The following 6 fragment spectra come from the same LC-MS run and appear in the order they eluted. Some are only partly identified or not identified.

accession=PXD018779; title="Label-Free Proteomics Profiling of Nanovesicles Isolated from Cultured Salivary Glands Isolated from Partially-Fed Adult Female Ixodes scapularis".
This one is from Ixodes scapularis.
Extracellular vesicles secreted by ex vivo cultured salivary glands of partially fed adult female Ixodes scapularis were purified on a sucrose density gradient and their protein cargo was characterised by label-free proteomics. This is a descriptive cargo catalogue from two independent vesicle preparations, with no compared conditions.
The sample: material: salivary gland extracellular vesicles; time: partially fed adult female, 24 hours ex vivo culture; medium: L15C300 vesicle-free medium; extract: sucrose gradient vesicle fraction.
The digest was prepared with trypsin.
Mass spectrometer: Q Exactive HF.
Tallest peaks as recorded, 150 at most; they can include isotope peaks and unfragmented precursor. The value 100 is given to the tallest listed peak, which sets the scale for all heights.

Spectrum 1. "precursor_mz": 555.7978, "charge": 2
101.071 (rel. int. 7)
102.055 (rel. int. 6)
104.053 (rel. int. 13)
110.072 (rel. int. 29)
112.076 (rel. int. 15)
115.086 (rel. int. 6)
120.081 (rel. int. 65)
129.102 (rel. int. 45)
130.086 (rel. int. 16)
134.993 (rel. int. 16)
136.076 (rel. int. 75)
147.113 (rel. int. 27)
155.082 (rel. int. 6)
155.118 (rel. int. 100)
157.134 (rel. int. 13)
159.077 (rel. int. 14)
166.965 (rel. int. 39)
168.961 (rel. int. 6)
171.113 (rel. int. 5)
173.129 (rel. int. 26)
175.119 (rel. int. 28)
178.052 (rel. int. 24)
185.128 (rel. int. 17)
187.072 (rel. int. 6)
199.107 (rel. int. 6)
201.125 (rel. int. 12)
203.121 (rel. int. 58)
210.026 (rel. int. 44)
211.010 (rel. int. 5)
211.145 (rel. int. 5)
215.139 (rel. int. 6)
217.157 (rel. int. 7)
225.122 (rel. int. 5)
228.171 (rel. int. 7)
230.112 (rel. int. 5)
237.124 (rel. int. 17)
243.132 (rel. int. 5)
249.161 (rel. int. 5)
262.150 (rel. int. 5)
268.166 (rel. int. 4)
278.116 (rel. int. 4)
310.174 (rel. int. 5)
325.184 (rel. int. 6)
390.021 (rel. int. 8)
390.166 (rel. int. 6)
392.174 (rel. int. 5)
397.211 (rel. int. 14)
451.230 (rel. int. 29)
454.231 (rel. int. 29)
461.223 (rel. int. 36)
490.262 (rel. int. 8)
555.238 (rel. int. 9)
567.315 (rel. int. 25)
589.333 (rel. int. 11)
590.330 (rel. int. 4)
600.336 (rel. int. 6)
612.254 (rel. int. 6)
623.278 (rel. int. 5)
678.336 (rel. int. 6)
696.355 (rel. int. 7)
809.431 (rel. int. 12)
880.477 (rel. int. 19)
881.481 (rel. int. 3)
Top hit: VMALELGSYK (very high)
PTMs: none
Precursor error: +1.8 ppm
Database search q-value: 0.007
Protein: Reductase, putative (IscW_ISCW020246, B7Q1L6)
Position in protein: 162-171
Order taken from the database: V1-M2
Annotated peaks: 102.06 Imm-E; 104.05 Imm-M; 129.10 y1-H2O; 130.09 y1-NH3; 136.08 Imm-Y; 147.11 y1; 203.12 a2; 310.17 y2; 397.21 y3; 454.23 y4; 567.32 y5; 678.34 y6-H2O; 696.36 y6; 809.43 y7; 880.48 y8; 881.48 y8 M+1

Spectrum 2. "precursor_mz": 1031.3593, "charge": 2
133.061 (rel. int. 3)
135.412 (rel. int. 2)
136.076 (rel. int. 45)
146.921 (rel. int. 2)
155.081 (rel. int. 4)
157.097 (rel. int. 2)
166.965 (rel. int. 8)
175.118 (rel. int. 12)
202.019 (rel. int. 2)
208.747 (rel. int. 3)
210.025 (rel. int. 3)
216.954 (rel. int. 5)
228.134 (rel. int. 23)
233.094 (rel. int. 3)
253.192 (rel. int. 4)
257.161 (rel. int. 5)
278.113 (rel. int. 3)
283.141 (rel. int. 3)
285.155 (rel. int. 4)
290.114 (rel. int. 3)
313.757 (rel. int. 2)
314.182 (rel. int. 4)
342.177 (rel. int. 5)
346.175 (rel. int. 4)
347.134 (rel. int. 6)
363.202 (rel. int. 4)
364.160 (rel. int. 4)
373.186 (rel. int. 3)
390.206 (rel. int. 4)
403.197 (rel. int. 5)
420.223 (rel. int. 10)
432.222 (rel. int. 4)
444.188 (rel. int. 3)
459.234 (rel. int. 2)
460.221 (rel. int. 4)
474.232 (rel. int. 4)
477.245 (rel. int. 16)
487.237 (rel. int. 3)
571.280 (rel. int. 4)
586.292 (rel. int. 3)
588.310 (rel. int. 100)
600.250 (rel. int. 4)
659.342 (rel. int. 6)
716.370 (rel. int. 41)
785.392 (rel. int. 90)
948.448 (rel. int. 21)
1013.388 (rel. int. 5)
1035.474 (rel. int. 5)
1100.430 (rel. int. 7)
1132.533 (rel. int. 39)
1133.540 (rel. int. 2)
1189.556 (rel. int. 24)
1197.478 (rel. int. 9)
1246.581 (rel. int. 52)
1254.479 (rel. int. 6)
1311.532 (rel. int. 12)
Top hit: no peptide assigned

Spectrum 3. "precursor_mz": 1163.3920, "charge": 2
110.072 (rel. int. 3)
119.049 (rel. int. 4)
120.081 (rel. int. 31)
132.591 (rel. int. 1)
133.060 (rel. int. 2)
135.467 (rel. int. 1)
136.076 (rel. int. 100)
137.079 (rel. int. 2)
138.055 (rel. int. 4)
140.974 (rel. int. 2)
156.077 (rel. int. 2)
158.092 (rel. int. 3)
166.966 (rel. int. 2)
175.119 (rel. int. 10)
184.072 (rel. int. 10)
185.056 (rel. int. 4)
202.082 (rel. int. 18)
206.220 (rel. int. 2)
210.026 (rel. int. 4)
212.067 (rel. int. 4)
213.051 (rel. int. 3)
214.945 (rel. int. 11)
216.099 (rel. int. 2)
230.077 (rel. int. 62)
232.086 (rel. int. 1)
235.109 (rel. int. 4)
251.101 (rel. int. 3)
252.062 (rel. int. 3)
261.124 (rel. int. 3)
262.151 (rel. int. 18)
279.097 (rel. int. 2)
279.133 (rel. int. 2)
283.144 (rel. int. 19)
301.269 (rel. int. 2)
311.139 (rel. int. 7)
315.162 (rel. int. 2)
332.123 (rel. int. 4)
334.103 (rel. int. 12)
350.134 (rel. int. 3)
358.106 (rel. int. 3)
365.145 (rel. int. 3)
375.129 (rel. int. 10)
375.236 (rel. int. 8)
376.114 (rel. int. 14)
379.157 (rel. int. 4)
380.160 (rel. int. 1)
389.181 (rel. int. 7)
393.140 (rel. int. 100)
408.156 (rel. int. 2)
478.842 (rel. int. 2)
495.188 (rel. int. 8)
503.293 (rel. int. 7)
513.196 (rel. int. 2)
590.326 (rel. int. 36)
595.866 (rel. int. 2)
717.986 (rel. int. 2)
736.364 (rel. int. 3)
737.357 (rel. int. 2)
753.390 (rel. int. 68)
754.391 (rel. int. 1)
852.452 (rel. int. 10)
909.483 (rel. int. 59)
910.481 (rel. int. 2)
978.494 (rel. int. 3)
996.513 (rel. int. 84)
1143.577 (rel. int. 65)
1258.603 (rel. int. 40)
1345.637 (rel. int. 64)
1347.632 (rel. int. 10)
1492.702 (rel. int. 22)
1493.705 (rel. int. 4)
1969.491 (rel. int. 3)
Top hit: unidentified

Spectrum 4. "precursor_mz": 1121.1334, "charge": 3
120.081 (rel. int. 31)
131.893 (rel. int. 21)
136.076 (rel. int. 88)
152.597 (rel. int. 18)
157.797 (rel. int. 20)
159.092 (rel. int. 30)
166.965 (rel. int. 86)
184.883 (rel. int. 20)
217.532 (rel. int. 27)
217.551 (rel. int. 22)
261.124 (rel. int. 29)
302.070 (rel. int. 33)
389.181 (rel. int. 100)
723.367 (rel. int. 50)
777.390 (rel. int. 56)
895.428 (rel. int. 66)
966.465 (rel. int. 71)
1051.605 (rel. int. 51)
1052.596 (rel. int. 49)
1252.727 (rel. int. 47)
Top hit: unidentified

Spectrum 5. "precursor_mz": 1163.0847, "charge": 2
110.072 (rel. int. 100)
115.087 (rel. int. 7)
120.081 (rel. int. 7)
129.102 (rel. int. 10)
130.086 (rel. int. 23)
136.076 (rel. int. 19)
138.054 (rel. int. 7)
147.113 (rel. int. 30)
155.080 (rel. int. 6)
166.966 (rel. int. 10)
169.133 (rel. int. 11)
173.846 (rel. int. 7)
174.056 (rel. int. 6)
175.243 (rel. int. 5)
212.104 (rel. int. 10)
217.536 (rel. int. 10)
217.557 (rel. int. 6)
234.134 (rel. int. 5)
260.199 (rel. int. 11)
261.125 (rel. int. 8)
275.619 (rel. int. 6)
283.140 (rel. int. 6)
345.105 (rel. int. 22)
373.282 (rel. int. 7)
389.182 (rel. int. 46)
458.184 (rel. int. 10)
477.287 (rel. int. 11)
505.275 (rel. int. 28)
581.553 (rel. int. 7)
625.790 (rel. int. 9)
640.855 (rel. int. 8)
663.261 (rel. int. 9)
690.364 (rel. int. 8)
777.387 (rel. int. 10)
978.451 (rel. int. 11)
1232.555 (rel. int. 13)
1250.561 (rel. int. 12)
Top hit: none found

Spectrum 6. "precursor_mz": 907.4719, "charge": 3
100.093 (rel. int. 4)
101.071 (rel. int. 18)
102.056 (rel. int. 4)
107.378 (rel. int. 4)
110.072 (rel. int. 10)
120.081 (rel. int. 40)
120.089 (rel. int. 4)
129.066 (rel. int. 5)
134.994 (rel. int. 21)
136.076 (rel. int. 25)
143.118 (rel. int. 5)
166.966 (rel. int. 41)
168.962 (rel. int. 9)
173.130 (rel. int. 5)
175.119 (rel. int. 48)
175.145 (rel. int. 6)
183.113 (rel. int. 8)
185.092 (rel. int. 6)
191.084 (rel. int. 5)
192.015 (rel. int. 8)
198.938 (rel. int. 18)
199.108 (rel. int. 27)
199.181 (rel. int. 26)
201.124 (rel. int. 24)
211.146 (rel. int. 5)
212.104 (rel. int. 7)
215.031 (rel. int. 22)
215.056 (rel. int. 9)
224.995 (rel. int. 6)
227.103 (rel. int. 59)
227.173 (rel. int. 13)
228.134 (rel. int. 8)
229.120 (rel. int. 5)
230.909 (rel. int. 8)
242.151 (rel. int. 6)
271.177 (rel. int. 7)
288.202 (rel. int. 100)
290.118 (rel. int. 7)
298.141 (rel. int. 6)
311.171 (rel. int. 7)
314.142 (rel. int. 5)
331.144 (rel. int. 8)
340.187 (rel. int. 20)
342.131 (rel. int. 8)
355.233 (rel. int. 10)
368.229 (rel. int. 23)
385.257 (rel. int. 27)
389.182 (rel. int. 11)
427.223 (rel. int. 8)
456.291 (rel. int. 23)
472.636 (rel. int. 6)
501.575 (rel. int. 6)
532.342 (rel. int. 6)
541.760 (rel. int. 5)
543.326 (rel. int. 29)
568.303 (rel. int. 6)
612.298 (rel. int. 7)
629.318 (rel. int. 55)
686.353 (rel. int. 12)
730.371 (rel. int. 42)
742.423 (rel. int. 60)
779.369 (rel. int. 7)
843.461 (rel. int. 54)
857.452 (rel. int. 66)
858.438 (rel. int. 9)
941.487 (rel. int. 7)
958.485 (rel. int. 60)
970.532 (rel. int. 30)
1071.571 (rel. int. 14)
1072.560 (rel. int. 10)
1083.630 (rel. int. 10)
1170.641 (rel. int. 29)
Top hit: ILQVYDSGTVFSPEILDITPEDLR (high)
PTMs: none
Precursor error: -0.6 ppm
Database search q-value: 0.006
Order taken from the database: V4-I15, P20-D22
Annotated peaks: 101.07 Imm-Q; 102.06 Imm-E; 120.08 Imm-F; 136.08 Imm-Y; 175.12 y1; 199.18 a2; 227.17 b2; 271.18 y2-NH3; 288.20 y2; 340.19 internal-PEI; 342.13 internal-PED; 355.23 b3; 612.30 y5-NH3; 629.32 y5; 730.37 y6; 843.46 y7; 858.44 b8-H2O; 958.49 y8; 1071.57 y9